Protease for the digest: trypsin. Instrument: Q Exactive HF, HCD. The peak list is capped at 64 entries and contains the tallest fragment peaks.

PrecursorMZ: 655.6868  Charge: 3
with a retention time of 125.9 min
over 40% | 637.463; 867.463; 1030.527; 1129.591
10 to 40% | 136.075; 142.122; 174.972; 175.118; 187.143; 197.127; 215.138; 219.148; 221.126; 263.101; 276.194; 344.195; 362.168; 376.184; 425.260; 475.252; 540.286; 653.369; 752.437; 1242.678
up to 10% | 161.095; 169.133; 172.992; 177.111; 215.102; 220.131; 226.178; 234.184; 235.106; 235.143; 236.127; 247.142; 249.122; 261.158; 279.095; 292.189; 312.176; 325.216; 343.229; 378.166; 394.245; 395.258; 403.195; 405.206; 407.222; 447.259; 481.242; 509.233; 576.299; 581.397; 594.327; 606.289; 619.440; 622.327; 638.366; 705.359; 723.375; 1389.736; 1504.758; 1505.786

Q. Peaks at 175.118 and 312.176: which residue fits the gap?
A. Gap of 137.058 observed, consistent with residue mass 137.059 for histidine (H).

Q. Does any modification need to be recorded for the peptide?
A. The answer is no.

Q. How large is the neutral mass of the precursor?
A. With 1.00728 as the proton mass, (m/z − 1.00728) × 3 = 1964.039 Da.

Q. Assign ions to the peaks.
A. 175.118 is y1, 312.176 is y2, 425.260 is y3, 540.286 is y4, 653.369 is y5, 752.437 is y6, 867.463 is y7, 1030.527 is y8, 1129.591 is y9, 1242.678 is y10, 1389.736 is y11, 1504.758 is y12, 215.138 is b2, 576.299 is b5, 197.127 is b2-H2O, 344.195 is b3-H2O, 705.359 is b6-H2O, 187.143 is a2, 215.102 is internal VD, 219.148 is internal FV-CO, 221.126 is internal TF-CO, 235.106 is internal DF-CO, 247.142 is internal FV, 249.122 is internal TF, 261.158 is internal FL, 263.101 is internal DF, 279.095 is internal YD, 362.168 is internal FVD, 376.184 is internal DFL, 378.166 is internal VYD, 475.252 is internal VDFL, 136.075 is imm. Y

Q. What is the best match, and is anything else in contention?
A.
* ITFVDFLVYDVLDLHR: 0.99

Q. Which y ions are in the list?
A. y1, y2, y3, y4, y5, y6, y7, y8, y9, y10, y11 and y12.

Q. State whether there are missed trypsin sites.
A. None present.

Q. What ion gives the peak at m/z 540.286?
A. m/z 540.286 is labelled y4, which refers to the last 4 residues (DLHR), charge 1+.

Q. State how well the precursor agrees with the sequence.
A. Calculated m/z 655.6875 implies an error of -1.1 ppm.